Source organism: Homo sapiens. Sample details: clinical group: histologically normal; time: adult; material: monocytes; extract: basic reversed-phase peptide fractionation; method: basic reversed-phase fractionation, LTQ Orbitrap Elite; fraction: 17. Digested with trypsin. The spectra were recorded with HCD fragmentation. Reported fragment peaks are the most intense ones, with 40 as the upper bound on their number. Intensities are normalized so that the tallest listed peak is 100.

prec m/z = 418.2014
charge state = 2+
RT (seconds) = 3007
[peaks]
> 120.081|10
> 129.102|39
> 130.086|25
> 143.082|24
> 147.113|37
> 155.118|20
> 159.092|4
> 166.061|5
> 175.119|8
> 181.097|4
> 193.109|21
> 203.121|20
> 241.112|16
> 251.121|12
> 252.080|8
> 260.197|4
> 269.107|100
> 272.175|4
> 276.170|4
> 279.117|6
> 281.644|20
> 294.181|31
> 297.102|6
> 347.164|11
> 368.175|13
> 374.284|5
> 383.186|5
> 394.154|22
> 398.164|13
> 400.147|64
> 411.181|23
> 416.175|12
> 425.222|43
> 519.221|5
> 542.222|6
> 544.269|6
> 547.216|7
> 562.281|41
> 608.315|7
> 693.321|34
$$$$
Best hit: [Carbamyl]-VMHMFK 99%
Modified residues: carbamylation on the N-terminus; Formula: C37H58N10O8S2; Precursor error: +0.2 ppm; Intensity explained: 77%; Bond coverage: 5 of 5; Protein: Unconventional myosin-XVIIIa (MYO18A, Q92614); Position in protein: 458-463; Species: Homo sapiens; Neutral mass: 834.388 Da; Residues whose order the peaks leave open: none
Annotated peaks: {"immonium F": 120.081, "y1-H2O": 129.102, "y1-NH3": 130.086, "b1": 143.082, "y1": 147.113, "int(MH-CO)": 241.112, "int(MF-CO)": 251.121, "int(MH)": 269.107, "y2-H2O": 276.170, "int(MF)": 279.117, "y4++": 281.644, "y2": 294.181, "y5++": 347.164, "a3": 383.186, "int(MHM)": 400.147, "b3": 411.181, "int(HMF)": 416.175, "y3": 425.222, "b4": 542.222, "y4-H2O": 544.269, "int(MHMF)": 547.216, "y4": 562.281, "y5": 693.321}